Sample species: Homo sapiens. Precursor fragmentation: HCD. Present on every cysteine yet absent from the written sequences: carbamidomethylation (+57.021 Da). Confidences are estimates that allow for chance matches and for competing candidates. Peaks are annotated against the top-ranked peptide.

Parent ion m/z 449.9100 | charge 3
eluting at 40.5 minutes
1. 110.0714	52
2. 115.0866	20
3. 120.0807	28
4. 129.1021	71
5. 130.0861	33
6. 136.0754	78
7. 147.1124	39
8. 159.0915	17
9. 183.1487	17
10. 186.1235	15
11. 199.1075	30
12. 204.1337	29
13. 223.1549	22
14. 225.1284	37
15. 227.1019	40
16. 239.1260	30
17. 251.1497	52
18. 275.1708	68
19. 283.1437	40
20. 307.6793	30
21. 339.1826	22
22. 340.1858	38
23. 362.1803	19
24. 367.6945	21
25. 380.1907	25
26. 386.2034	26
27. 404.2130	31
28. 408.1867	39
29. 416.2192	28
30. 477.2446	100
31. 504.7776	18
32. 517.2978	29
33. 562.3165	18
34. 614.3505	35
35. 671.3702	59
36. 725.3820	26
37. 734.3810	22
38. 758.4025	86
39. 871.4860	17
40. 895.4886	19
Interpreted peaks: 147.11 y1 +K, 204.13 y2 +G, 275.17 y3 +A, 404.21 y4 +E, 517.30 y5 +L, 614.35 y6 +P, 307.68 y6++, 671.37 y7 +G, 758.40 y8 +S, 871.49 y9 +L, 504.78 y10++ +H, 227.10 b2 +PE, 340.19 b3 +I, 477.24 b4 +H, 239.13 b4++, 339.18 b6++ +LS, 734.38 b7 +G, 367.69 b7++, 416.22 b8++ +P, 129.10 y1-H2O, 130.09 y1-NH3, 186.12 y2-H2O, 386.20 y4-H2O, 199.11 a2, 223.15 int IH-CO, 251.15 int IH, 362.18 int EIH-H2O, 380.19 int EIH, 110.07 immonium H
Sequences that fit:
#1 PEIHLSGPLEAGK (0.90)
Formula: C60H98N16O19 | Error: -8.3 ppm